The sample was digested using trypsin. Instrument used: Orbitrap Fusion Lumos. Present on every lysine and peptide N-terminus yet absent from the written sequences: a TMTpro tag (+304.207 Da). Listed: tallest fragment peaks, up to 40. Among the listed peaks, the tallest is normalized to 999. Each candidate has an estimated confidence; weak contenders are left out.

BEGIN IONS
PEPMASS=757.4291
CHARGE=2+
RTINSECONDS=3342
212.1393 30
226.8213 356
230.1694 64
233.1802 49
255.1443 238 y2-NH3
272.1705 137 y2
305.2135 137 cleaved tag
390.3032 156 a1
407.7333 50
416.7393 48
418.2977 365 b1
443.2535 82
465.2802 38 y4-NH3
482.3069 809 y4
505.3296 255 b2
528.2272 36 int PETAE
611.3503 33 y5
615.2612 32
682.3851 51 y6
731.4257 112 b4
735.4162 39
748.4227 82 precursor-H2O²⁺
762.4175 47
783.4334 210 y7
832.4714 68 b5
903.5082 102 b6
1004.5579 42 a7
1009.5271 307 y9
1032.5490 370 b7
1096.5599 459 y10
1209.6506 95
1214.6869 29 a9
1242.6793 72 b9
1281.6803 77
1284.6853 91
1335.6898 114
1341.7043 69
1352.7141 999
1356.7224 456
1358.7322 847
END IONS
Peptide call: ISPETAEPIPR
Match probability: 99%
Monoisotopic mass: 1512.8472 Da; Bonds covered: 7 of 10; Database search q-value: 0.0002; Precursor neutral mass: 1512.844 Da